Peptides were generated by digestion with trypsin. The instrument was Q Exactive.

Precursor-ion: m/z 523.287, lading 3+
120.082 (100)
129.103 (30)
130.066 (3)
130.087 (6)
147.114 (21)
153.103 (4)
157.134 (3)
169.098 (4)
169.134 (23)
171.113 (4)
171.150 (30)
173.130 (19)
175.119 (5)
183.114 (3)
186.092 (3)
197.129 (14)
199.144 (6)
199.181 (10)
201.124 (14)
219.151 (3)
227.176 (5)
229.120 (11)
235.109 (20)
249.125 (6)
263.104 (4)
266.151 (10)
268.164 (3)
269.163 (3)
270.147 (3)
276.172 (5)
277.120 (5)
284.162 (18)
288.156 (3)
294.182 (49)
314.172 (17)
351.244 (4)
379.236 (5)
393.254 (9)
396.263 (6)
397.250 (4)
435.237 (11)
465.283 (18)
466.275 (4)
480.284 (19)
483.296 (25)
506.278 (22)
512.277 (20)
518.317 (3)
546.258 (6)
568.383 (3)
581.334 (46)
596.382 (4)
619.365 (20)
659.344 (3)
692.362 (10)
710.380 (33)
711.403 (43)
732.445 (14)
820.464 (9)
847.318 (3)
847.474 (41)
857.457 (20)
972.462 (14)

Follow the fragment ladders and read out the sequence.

The precursor appears at m/z 523.287 with charge 3+; its neutral mass is 1566.839 Da.

Stepping through the y ions from the C-terminus, beginning from water plus a proton (19.018):
y1 147.114: +128.096 = K
y2 294.182: +147.068 = F
y3 393.254: +99.072 = V
y4 480.284: +87.030 = S
y5 581.334: +101.050 = T
y6 710.380: +129.046 = E
y7 857.457: +147.077 = F
Step from the last y ion to MH+: 710.39 = an open gap

b ladder from the N-terminus, baseline proton = 1.007:
b(n) 396.263: +395.256 = an open gap
b(n) 483.296: +87.033 = S
b(n) 596.382: +113.086 = L/I
b(n) 711.403: +115.021 = D

The steps fix {395.256}SLDFETSVFK, where a mass stands for residues that they leave open. L = Leu or Ile.

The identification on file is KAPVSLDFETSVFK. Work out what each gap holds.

Gap 395.256 -> KAPV (395.253)
Calculated mass 1566.829 Da; observed 1566.839 Da.

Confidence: very strong
Labelled peaks:
120.082  imm F
129.103  y1-H2O
130.087  y1-NH3
147.114  y1
169.098  internal-AP
173.130  internal-SL-CO
183.114  b2-NH3
197.129  y3 2+
201.124  internal-SL
229.120  internal-LD
235.109  internal-DF-CO
249.125  internal-FE-CO
263.104  internal-DF
266.151  internal-PVS-H2O
270.147  internal-TSV-H2O
276.172  y2-H2O
277.120  internal-FE
284.162  internal-PVS
288.156  internal-TSV
294.182  y2
379.236  b4-NH3
393.254  y3
396.263  b4
397.250  internal-PVSL
465.283  b5-H2O
466.275  b5-NH3
480.284  y4
483.296  b5
512.277  internal-PVSLD
568.383  a6
581.334  y5
596.382  b6
659.344  internal-PVSLDF
692.362  y6-H2O
710.380  y6
711.403  b7
857.457  y7
972.462  y8